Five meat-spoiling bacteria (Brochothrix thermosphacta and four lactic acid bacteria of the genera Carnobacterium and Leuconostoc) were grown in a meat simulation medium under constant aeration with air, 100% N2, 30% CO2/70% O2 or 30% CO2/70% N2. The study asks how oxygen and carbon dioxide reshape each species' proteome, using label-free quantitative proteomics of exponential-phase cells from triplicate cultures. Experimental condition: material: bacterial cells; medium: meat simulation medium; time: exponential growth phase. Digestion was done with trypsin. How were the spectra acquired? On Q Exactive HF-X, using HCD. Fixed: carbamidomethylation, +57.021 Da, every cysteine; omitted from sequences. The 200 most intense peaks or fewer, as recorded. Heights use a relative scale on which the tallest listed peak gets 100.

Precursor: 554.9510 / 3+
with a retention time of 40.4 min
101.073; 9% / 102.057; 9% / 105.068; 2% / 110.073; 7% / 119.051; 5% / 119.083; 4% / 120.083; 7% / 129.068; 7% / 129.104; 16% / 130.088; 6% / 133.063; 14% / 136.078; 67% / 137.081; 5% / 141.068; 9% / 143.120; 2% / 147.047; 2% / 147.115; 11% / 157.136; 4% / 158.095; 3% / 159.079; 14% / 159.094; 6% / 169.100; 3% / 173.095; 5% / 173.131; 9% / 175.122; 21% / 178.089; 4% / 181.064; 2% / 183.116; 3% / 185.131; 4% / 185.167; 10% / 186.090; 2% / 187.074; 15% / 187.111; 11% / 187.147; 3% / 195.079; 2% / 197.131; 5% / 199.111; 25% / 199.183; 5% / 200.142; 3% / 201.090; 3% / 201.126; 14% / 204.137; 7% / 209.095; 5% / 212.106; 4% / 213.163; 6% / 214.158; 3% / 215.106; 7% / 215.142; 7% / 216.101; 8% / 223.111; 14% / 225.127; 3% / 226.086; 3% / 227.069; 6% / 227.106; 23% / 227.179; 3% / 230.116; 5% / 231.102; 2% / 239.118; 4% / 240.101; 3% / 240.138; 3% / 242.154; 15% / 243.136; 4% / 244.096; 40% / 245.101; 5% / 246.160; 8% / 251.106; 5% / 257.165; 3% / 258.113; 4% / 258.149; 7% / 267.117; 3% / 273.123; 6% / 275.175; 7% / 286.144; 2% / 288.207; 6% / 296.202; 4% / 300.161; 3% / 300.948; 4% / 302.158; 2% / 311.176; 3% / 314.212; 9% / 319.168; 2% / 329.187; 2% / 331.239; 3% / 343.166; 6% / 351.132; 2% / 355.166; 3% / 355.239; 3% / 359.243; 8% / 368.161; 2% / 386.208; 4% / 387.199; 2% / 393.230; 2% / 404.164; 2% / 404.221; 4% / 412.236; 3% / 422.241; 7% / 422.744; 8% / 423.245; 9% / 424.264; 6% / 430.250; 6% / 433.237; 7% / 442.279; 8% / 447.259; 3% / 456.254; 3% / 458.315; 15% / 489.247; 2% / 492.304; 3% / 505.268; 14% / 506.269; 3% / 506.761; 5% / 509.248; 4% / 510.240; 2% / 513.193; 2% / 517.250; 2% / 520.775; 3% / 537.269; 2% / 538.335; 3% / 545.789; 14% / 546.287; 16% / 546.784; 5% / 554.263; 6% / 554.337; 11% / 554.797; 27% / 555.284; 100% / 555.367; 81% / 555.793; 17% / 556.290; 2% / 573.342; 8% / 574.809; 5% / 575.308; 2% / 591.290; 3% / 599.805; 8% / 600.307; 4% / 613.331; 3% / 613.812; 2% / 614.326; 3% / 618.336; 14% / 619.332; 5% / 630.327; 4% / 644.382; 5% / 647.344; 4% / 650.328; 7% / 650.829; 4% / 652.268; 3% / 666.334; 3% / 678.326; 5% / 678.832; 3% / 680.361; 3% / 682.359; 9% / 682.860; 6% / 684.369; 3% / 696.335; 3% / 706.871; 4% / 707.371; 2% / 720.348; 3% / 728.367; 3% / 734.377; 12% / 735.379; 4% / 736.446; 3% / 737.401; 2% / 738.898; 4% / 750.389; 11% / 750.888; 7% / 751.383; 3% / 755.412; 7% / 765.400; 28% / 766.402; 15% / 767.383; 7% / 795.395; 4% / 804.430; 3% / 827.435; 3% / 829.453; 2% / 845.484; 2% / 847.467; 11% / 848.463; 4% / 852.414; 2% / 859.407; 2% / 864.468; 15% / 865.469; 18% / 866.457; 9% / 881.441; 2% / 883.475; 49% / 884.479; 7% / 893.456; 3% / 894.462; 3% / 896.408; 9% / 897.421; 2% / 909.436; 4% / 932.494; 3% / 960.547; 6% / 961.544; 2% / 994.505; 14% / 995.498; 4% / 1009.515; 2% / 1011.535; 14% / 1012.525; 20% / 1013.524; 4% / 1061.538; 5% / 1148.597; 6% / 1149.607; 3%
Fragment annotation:
ion	m/z
y(1)	147.12
y(2)	275.18
y(3)	404.22
y(4)	505.27
y(6)	804.43
y(7)	932.49
y(8)	1061.54
y(9)^2	599.81
y(10)^2	650.33
y(11)^2	706.87
y(12)^2	750.39
b(2)	251.11
b(7)	859.41
y(1)-H2O	129.10
y(1)-NH3	130.09
y(2)-H2O	257.17
y(2)-NH3	258.15
y(3)-H2O	386.21
y(9)-NH3^2	591.29
a(2)	223.11
Imm-Q	101.07
Imm-E	102.06
Imm-H	110.07
Imm-Y	136.08
Imm-W	159.09
Imm-Y M+1	137.08
y(4) M+1	506.27
y(9)^2 M+1	600.31
y(10)^2 M+1	650.83
y(11)^2 M+1	707.37
y(12)^2 M+1	750.89
y(12)^2 M+2	751.38
Best match: YSITHEQWITEQK (99%)
Calculated mass: 1661.8049 Da | Backbone bonds with an ion: 11 of 12
Likely also present: GEISQGMILSAEKDGK [z=3] - b(2) 187.07, y(2) 204.14, b(3) 300.16, y(3) 319.17, y(4) 447.26, y(6) 647.34, y(7) 734.38, y(8) 847.47, y(9) 960.55